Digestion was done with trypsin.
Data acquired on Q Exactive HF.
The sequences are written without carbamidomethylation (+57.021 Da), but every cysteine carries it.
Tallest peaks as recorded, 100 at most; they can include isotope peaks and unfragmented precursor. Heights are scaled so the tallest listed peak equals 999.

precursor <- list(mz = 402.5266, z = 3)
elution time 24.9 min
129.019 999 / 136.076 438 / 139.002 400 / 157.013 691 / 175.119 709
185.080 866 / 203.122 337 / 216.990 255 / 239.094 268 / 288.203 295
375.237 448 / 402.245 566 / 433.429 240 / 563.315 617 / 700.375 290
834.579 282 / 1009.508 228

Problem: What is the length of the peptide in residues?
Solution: Number of residues: 10.

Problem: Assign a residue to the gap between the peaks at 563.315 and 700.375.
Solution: It works out to 137.060, which fits histidine (H) (residue mass 137.059).

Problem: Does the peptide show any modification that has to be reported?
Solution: None.

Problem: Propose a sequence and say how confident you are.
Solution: NNNYHSTSLR
Assignment confidence: secure
Alternatives: none close

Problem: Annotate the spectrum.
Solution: 136.076 imm Y; 175.119 y1; 288.203 y2; 375.237 y3; 563.315 y5; 700.375 y6

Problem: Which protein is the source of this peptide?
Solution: Phosphoenolpyruvate carboxykinase (ATP) (KXV57_008174, A0A229XXV6), residues 34 to 43.

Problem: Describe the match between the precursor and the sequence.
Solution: Error in ppm: -0.4 (calculated m/z 402.5268).

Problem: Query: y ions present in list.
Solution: y1, y2, y3, y5 and y6.

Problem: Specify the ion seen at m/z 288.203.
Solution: The ion y2 gives the peak at m/z 288.203; it corresponds to the last 2 residues (LR), charge 1+.